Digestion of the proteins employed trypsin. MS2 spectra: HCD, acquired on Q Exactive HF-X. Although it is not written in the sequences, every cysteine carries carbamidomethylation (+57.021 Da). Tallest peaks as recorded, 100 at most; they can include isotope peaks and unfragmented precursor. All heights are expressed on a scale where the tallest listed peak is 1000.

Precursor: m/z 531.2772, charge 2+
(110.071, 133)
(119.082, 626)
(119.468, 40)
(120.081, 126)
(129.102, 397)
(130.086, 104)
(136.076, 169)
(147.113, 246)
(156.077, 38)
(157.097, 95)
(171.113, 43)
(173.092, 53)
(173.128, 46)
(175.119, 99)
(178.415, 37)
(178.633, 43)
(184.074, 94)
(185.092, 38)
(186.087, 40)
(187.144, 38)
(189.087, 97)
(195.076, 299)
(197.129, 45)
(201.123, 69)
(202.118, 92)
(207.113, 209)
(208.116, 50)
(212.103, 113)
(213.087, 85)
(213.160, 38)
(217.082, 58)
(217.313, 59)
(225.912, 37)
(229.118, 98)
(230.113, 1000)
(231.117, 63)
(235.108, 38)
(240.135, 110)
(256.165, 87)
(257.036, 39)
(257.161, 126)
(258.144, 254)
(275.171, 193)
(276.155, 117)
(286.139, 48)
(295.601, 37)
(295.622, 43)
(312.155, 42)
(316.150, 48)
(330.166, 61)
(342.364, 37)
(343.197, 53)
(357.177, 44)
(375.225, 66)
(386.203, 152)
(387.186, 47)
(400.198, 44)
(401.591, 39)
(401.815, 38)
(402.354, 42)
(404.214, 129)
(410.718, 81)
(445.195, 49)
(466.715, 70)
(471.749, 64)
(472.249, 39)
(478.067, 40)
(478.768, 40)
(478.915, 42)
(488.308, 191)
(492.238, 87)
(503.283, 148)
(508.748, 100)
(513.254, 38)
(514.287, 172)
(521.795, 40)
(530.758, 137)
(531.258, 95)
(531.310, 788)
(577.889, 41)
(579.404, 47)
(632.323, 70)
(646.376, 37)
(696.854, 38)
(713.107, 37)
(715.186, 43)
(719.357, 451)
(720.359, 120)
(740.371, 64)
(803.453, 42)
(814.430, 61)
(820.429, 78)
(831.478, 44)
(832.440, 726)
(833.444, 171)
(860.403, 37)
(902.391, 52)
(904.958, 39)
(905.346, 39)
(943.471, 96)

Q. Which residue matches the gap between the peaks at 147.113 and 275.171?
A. The residue mass of glutamine (Q) is 128.059, which matches the gap of 128.058.

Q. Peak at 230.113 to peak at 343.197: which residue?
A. Gap of 113.084 observed, consistent with residue mass 113.084 for leucine or isoleucine (L/I).

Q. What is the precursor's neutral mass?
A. (m/z − 1.00728) × 2 = 1060.540 Da.

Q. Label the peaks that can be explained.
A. 147.113 y1 +K; 275.171 y2 +Q; 404.214 y3 +E; 503.283 y4 +V; 632.323 y5 +E; 719.357 y6 +S; 832.440 y7 +L; 230.113 b2 +TQ; 343.197 b3 +L; 129.102 y1-H2O; 130.086 y1-NH3; 257.161 y2-H2O; 258.144 y2-NH3; 386.203 y3-H2O; 387.186 y3-NH3; 814.430 y7-H2O; 943.471 y8-NH3; 471.749 y8-H2O++; 212.103 b2-H2O; 213.087 b2-NH3; 202.118 a2; 312.155 int. LSE-H2O; 316.150 int. SEV; 330.166 int. LSE; 357.177 int. VEQ; 445.195 int. SEVE; 231.117 b2 isotope; 472.249 y8-H2O++ isotope; 720.359 y6 isotope; 833.444 y7 isotope

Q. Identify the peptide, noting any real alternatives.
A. TQLSEVEQK
Estimated probability: 99%
Alternatives: none

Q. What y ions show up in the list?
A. y1, y2, y3, y4, y5, y6 and y7.

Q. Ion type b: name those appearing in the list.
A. b2 and b3.

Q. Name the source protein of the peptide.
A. Uncharacterized conserved coiled-coil protein (A0A0F7STG2), residues 988 to 996.